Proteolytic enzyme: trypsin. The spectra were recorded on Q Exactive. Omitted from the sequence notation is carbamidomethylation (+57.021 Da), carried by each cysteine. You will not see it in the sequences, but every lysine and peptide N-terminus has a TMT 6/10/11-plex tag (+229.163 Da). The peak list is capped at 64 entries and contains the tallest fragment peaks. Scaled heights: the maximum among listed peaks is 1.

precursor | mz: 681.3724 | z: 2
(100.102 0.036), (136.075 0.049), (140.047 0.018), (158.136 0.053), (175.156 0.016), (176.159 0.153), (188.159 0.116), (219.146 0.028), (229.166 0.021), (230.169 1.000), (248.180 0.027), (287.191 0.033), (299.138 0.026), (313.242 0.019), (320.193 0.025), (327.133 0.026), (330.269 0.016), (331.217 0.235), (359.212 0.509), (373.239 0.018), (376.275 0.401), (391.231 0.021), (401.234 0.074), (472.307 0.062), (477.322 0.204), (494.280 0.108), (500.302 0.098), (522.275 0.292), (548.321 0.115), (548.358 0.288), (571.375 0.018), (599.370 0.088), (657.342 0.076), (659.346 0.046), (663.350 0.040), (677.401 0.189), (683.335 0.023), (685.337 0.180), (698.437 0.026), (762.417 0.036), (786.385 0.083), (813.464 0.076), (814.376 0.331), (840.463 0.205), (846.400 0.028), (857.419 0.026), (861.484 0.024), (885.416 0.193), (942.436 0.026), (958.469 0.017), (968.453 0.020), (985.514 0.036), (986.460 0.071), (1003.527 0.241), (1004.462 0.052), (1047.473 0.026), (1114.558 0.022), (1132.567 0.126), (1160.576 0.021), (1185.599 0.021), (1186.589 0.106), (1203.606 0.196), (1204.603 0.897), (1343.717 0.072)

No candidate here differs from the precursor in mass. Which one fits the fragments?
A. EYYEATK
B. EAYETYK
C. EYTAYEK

Answer: A

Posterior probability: 99%
Peaks accounted for: [(136.08, "imm(Y)"), (230.17, "whole tag"), (299.14, "internal YY-CO"), (327.13, "internal YY"), (331.22, "a1"), (359.21, "b1"), (376.28, "y1"), (477.32, "y2"), (494.28, "a2"), (522.28, "b2"), (548.36, "y3"), (657.34, "a3"), (677.40, "y4"), (685.34, "b3"), (786.39, "a4"), (814.38, "b4"), (840.46, "y5"), (857.42, "a5"), (885.42, "b5"), (958.47, "a6"), (968.45, "b6-H2O"), (985.51, "y6-H2O"), (986.46, "b6"), (1003.53, "y6")]